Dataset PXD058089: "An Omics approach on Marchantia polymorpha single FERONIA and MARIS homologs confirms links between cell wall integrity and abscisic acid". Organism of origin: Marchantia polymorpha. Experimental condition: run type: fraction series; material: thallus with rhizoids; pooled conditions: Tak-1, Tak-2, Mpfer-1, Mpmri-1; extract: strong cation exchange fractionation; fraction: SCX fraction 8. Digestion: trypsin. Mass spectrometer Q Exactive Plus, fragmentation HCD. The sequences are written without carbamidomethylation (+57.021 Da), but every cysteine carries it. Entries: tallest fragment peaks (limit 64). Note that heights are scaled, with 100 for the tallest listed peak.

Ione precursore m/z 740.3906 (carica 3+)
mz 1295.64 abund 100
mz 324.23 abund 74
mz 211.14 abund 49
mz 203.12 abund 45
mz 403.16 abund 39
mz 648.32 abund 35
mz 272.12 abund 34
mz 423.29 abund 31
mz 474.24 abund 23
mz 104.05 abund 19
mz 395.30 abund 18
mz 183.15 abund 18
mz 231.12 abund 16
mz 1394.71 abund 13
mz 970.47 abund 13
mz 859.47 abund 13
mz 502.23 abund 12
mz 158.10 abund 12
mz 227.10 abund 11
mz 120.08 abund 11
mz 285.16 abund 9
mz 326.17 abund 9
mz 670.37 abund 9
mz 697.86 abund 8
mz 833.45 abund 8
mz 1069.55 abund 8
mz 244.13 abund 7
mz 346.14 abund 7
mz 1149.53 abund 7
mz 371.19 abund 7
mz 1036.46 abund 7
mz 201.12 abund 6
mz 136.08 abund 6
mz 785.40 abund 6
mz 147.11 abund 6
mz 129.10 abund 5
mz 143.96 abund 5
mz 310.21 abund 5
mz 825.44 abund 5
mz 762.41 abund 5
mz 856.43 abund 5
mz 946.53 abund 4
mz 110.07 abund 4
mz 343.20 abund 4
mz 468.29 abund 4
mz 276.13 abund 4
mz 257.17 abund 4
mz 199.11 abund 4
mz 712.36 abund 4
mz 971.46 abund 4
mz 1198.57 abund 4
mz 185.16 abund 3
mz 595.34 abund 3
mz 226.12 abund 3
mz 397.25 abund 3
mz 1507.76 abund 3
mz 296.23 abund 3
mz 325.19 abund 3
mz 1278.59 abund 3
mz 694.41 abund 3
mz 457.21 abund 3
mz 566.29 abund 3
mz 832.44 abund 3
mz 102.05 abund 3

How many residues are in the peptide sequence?
Peptide length = 21 residues.

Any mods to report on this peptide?
No, none to report.

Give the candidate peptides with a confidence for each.
MVDGVPLIVPEVNADAMAHIK
Reliability: 0.99

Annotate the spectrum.
m/z 1295.64: y12
m/z 324.23: internal-PLI
m/z 211.14: internal-PL
m/z 203.12: a2
m/z 403.16: b4
m/z 648.32: y12^2
m/z 272.12: internal-VDG
m/z 423.29: internal-VPLI
m/z 474.24: a5
m/z 104.05: imm M
m/z 183.15: internal-PL-CO
m/z 231.12: b2
m/z 1394.71: y13
m/z 970.47: y9
m/z 859.47: y16^2
m/z 502.23: b5
m/z 227.10: internal-PE
m/z 326.17: internal-VPE
m/z 670.37: y6
m/z 697.86: y13^2
m/z 1069.55: y10
m/z 346.14: b3
m/z 371.19: internal-VDGV
m/z 785.40: y7
m/z 147.11: y1
m/z 129.10: y1-H2O
m/z 310.21: internal-VPL
m/z 825.44: b8
m/z 856.43: y8
m/z 110.07: imm H
m/z 468.29: y4
m/z 199.11: internal-PE-CO
m/z 712.36: b7
m/z 397.25: y3
m/z 102.05: imm E

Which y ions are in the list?
y1, y3, y4, y6, y7, y8, y9, y10, y12, y13 and y16.